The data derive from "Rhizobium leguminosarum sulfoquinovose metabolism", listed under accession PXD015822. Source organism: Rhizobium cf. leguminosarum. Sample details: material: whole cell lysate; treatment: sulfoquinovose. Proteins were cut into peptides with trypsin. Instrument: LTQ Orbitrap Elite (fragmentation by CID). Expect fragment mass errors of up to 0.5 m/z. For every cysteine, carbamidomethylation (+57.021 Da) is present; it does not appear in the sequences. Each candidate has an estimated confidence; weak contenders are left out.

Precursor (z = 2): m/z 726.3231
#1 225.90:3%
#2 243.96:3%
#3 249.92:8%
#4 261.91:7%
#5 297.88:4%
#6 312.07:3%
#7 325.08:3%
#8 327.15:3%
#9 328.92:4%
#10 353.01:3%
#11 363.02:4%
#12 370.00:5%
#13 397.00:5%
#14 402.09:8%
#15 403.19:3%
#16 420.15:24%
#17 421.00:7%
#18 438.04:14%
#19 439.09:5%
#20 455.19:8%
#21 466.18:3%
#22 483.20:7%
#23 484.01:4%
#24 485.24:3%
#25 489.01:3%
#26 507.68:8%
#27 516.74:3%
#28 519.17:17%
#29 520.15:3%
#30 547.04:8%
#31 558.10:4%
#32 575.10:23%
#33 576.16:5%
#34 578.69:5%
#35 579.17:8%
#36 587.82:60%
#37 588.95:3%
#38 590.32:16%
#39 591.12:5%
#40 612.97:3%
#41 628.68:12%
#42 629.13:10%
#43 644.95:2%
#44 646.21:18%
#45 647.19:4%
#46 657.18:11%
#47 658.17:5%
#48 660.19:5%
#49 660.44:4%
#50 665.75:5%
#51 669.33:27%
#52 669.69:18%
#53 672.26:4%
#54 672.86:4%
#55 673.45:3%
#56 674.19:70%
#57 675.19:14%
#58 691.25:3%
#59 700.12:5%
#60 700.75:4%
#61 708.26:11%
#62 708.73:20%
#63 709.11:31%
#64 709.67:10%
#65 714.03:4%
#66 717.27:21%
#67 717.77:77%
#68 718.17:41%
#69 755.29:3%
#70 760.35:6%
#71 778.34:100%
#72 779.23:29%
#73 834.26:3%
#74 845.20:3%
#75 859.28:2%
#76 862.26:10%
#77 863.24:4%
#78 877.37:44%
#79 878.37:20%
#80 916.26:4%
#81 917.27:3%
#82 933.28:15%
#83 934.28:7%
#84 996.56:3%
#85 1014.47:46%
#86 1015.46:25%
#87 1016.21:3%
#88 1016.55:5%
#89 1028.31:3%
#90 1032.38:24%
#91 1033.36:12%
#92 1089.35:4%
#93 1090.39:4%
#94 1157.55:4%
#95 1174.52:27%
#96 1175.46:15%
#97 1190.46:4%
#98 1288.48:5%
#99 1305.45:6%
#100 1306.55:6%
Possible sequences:
  NYCHVGMAVGTDK (prob. 0.99)
Mods: only the fixed ones
Formula: C60H94N18O20S2
Calculated mass: 1450.6333 Da
Intensity explained: 67%
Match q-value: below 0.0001
Residues the ladder does not order: G6-M7
Fragment matches: y4 at 420.15 | y5 at 519.17 | y6 at 590.32 | y8 at 778.34 | y9 at 877.37 | y10 at 1014.47 | y11 at 1174.52 | y11(2+) at 587.82 | y12(2+) at 669.33 | b3 at 438.04 | b4 at 575.10 | b5 at 674.19 | b7 at 862.26 | b8 at 933.28 | b9 at 1032.38 | b10 at 1089.35 | b11 at 1190.46 | b12 at 1305.45 | y4-H2O at 402.09 | y8-H2O at 760.35 | y9-H2O at 859.28 | b4-NH3 at 558.10 | b5-NH3 at 657.18 | b7-NH3 at 845.20 | b8-NH3 at 916.26 | b12-NH3 at 1288.48 | a5 at 646.21 | a7 at 834.26 | y10(2+) or b9-H2O(2+) at 507.68 | precursor-H2O(2+) at 717.27 | precursor-NH3(2+) at 718.17 | b3+i at 439.09 | y5+i at 520.15 | b4+i at 576.16 | b5-NH3+i at 658.17 | b5+i at 675.19 | y8+i at 779.23 | b7+i at 863.24 | y9+i at 878.37 | b8+i at 934.28 | y10+i at 1015.46 | b9+i at 1033.36 | y11+i at 1175.46